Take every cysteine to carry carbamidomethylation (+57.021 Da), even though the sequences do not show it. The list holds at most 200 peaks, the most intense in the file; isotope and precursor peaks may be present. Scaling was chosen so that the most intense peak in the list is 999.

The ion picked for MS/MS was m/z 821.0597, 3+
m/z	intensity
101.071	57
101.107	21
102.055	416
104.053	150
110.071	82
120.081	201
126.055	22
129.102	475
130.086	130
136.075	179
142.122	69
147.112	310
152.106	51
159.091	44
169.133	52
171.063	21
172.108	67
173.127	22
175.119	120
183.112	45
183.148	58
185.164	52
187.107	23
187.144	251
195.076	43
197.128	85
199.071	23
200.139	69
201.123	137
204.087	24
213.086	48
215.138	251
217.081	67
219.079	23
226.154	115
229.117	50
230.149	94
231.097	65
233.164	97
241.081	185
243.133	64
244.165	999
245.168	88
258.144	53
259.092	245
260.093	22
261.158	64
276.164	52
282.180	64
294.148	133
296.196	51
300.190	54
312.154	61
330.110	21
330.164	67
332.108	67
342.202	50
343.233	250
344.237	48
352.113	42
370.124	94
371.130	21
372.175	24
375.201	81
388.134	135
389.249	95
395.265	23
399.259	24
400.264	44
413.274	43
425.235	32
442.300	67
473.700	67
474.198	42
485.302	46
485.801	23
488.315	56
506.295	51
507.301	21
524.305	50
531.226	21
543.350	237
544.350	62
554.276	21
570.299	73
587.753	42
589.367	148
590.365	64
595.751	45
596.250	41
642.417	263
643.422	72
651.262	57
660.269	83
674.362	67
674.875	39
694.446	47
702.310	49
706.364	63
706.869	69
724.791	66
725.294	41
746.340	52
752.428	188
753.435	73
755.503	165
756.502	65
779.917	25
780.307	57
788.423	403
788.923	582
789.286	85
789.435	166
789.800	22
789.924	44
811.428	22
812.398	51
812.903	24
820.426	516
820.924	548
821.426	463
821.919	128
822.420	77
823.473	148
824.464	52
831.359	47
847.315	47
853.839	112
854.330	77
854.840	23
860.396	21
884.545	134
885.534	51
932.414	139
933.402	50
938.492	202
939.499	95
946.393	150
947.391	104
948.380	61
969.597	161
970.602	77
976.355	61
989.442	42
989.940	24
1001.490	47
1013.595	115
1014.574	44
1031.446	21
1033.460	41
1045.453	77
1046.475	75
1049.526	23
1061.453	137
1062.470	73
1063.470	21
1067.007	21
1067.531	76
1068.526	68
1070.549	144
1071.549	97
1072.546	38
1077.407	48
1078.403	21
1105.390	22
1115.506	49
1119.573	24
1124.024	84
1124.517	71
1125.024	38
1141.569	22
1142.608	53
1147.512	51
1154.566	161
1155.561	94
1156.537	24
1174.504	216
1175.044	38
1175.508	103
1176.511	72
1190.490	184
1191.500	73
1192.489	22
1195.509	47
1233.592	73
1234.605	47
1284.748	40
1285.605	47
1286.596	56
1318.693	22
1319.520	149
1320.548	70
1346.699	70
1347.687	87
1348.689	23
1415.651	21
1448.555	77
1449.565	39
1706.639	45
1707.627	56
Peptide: LTDMERGEEEEEEELVTVVPK [99%]
Mods: none | Formula: C103H169N25O42S | Calculated mass: 2460.1578 Da | Bond coverage: 16 of 20 | Protein's organism: Homo sapiens | Observed mass: 2460.157 Da | Order not shown by the fragments: L1-T2, M4-R6, G7-E8
Fragment assignments: y1 (147.112) | y2 (244.165) | y3 (343.233) | y4 (442.300) | y5 (543.350) | y6 (642.417) | y7 (755.503) | y8 (884.545) | y9 (1013.595) | y19 2+ (1124.024) | b2 (215.138) | b3 (330.164) | b6 (746.340) | b8 (932.414) | b9 (1061.453) | b9 2+ (531.226) | b10 (1190.490) | b10 2+ (595.751) | b11 (1319.520) | b11 2+ (660.269) | b12 2+ (724.791) | b14 2+ (853.839) | y1-H2O (129.102) | y1-NH3 (130.086) | y2-H2O (226.154) | y19-NH3 2+ (1115.506) | b2-H2O (197.128) | b3-H2O (312.154) | b11-H2O 2+ (651.262) | b13-H2O 2+ (780.307) | a2 (187.144) | a9 (1033.460) | int. VTV-H2O (282.180) | int. VVP (296.196) | int. VTV (300.190) | int. ELV (342.202) | int. EEE-H2O (370.124) | int. EEL (372.175) | int. EEE (388.134) | int. VTVV (399.259) | int. LVTV (413.274) | imm. K (101.107) | imm. E (102.055) | imm. M (104.053) | y2 isotope (245.168) | y3 isotope (344.237) | int. EEE-H2O isotope (371.130) | y5 isotope (544.350) | b10 2+ isotope (596.250) | y6 isotope (643.422) | b12 2+ isotope (725.294) | y7 isotope (756.502) | y19 2+ isotope (1124.517) | y19 2+ 2nd isotope (1125.024) | b10 isotope (1191.500)

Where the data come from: The biological source of the sample is Homo sapiens. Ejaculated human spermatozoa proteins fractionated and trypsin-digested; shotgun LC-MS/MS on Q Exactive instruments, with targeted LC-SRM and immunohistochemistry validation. The proteins underwent trypsin digestion. Spectra were acquired by HCD fragmentation.